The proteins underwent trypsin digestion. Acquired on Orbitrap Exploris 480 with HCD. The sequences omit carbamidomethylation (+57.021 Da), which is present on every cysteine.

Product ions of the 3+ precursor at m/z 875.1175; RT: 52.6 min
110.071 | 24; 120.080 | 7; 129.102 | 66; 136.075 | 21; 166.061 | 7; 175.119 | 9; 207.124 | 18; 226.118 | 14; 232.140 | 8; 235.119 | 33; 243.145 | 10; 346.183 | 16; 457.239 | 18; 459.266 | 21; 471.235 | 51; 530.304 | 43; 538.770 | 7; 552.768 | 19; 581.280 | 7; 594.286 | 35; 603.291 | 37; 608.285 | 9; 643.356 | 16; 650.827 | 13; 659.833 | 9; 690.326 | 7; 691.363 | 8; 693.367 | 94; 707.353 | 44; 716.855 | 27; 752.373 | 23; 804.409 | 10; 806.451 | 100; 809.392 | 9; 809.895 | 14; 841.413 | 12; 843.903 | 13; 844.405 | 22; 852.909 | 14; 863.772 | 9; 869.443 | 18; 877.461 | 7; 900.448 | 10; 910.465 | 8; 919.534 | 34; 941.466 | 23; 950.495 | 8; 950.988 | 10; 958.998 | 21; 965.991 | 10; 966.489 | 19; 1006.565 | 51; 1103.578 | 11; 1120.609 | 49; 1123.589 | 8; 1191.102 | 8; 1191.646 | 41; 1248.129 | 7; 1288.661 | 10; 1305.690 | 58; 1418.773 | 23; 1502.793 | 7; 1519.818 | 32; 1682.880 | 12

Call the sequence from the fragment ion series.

Given a precursor m/z of 875.1175 and a charge of 3+, the neutral mass equals 2622.331 Da.

y-ion ladder, read starting at the C-terminus, from H2O plus a proton (19.018):
y1 175.119: +156.101 = R
y2 232.140: +57.021 = G
y3 346.183: +114.043 = N
y4 459.266: +113.083 = L/I
y5 530.304: +71.038 = A
y6 693.367: +163.063 = Y
y7 806.451: +113.084 = L/I
y8 919.534: +113.083 = L/I
y9 1006.565: +87.031 = S
y10 1120.609: +114.044 = N
y11 1191.646: +71.037 = A
y12 1305.690: +114.044 = N
y13 1418.773: +113.083 = L/I
y14 1519.818: +101.045 = T
y15 1682.880: +163.062 = Y
Going from the last y ion to the whole peptide (MH+): 940.46 = an unassigned stretch

The b series is read from the N-terminus and starts from a proton (1.007):
b2 243.145: +242.138 = tentatively E + L/I, or K + N, order unknown
b ion 608.285: +365.140 = an unassigned stretch
b ion 707.353: +99.068 = V
b ion 804.409: +97.056 = P
b ion 941.466: +137.057 = H

These singly charged ions give only part of the sequence: <242.138><365.140>VPHYTLNANSLLYALNGR. Any L could be I.

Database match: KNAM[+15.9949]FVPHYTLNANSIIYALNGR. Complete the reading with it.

242.138 = KN (calculated 242.138)
365.140 = AM[+15.9949]F (calculated 365.141)
Calculated mass 2622.338 Da; observed 2622.331 Da.

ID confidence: 99%
Assigned peaks:
mz,ion
110.07,immonium H
120.08,immonium F
136.08,immonium Y
175.12,y1
207.12,PH-CO internal
226.12,b2-NH3
232.14,y2
235.12,PH internal
243.15,b2
346.18,y3
459.27,y4
471.24,b8(2+)
530.30,y5
552.77,b9(2+)
594.29,b10-H2O(2+)
603.29,b10(2+)
608.29,b5
643.36,b6-CH4SO
650.83,b11-H2O(2+)
659.83,b11(2+)
690.33,b6-NH3
693.37,y6
707.35,b6
716.86,b12(2+)
752.37,b13(2+)
804.41,b7
806.45,y7
809.39,b14(2+)
809.90,b14(2+) isotope
843.90,b15-H2O(2+)
844.41,b15-NH3(2+)
852.91,b15(2+)
869.44,prec-NH3(3+)
877.46,b8-CH4SO
900.45,b16-H2O(2+)
919.53,y8
941.47,b8
950.50,y17-NH3(2+)
950.99,y17-NH3(2+) isotope
959.00,y17(2+)
965.99,b17(2+)
966.49,b17(2+) isotope
1006.57,y9
1103.58,y10-NH3
1120.61,y10
1191.10,y21(2+)
1191.65,y11
1248.13,y22(2+)
1288.66,y12-NH3
1305.69,y12
1418.77,y13
1502.79,y14-NH3
1519.82,y14
1682.88,y15